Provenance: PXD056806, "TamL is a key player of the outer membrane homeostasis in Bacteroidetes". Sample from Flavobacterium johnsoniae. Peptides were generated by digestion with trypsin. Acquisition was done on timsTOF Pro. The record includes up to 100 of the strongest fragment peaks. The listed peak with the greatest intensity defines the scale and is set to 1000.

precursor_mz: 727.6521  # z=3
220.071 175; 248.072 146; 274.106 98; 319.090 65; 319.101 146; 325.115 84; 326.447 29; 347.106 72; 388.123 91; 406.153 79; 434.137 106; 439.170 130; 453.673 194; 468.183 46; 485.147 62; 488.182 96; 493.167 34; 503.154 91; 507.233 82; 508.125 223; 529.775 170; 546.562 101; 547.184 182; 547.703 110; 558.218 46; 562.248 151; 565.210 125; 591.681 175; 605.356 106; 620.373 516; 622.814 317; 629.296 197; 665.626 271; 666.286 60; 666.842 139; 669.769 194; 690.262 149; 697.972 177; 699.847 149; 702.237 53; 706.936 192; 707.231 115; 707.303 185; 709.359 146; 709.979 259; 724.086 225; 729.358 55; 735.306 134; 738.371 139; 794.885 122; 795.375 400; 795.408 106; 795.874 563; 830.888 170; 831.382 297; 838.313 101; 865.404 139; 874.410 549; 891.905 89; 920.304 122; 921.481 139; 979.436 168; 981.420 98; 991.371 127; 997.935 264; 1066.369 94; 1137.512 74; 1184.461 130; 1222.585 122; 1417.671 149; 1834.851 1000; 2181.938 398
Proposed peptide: ADC[Carbamidomethyl]SSADGSSAGGHWN[Deamidated]PTFKK (98%)
Calculated monoisotopic mass: 2179.9229 Da
Bond coverage: 11 of 20
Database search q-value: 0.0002
Protein match: Superoxide dismutase [Cu-Zn] (SAMN05444388_102317, A0A1M6XA51)
Residues: 77-97
Species: Flavobacterium johnsoniae
Peak annotations:
274.106 → int. SAD
319.101 → a3
347.106 → b3
434.137 → b4
439.170 → int. HWN[Deamidated]
503.154 → b5-H2O
529.775 → y8++
620.373 → y5
665.626 → y19+++
707.231 → b7
709.359 → y13++
729.358 → y14-NH3++
795.375 → y15++
795.874 → y15++ iso1
830.888 → y16++
831.382 → y16++ iso1
865.404 → y17-H2O++
874.410 → y17++
920.304 → b10-H2O
921.481 → y7
997.935 → y19++
1066.369 → b12
1417.671 → y13
1834.851 → y18